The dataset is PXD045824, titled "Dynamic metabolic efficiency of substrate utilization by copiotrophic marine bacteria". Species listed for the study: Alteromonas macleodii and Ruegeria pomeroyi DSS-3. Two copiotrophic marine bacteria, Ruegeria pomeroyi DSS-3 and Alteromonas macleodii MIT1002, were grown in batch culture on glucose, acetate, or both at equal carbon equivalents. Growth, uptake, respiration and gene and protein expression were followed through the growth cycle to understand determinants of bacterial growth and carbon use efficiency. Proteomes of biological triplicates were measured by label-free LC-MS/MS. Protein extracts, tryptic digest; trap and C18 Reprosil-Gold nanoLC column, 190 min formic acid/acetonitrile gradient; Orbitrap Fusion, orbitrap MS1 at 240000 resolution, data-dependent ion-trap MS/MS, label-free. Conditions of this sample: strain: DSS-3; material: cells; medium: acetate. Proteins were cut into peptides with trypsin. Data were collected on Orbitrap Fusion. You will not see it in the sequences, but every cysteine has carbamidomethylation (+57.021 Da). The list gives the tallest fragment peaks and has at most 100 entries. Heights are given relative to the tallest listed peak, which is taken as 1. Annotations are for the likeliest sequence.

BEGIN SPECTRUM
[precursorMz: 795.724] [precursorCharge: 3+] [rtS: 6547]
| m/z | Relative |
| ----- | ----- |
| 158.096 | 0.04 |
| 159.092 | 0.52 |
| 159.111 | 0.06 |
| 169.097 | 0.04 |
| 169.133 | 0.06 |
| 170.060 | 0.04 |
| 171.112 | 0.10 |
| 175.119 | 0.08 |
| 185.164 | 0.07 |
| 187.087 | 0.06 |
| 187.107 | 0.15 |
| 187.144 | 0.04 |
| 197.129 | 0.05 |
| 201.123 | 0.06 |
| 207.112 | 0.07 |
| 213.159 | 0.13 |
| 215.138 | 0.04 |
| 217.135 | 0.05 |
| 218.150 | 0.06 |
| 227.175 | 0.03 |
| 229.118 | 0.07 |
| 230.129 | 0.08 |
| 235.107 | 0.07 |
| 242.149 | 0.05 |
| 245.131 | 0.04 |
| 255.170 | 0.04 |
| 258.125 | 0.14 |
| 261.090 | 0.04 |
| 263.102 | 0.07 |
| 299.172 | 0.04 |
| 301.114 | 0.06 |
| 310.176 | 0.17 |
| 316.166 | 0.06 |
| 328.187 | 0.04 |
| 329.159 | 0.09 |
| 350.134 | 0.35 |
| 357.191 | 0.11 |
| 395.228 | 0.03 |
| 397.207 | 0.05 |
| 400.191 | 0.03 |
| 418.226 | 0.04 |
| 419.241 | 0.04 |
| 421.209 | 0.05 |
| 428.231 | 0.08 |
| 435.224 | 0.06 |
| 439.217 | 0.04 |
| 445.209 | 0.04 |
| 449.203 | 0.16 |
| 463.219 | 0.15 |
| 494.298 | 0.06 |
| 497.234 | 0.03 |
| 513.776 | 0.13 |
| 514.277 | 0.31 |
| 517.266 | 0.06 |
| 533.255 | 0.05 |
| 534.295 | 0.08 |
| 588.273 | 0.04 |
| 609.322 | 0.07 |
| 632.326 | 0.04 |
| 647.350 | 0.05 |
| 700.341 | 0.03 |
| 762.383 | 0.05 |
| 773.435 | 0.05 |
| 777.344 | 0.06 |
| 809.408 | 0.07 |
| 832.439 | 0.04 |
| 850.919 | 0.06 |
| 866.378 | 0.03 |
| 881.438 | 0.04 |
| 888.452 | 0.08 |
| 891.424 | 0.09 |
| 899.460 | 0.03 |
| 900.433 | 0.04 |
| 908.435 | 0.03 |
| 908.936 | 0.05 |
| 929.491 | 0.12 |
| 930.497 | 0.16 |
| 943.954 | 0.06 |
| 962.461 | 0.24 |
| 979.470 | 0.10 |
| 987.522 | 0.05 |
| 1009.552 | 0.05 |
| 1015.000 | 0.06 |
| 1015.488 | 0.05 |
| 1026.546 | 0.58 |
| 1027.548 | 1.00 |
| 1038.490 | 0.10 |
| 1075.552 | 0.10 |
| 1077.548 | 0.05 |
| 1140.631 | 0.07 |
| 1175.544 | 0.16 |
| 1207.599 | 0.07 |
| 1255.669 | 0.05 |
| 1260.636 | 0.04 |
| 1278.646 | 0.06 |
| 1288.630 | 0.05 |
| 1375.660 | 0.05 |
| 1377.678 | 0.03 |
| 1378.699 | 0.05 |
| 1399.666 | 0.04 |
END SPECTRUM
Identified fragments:
y2 +YK 310.18
y3 +E 439.22
y10 1038.49
y11 +H 1175.54
y11 2+ 588.27
y12 +I 1288.63
y16 2+ 850.92
y17 2+ +D 908.44
y18 2+ +A 943.95
y19 2+ +A 979.47
y20 2+ +A 1015.00
b2 +VA 171.11
b3 +W 357.19
b4 +A 428.23
y3-H2O 421.21
y4-H2O 534.30
y13-NH3 1399.67
y13-NH3 2+ 700.34
internal-GLQ 299.17
internal-ADN 301.11
internal-AWA 329.16
immonium W 159.09
y17 2+ 13C 908.94
Proposed peptide: VAWAAADNGLQIHGGN[Ammonia-loss]GFALEYK
Conf.: 65%
Could also be: none of these - 35%
Measured neutral mass: 2384.150 Da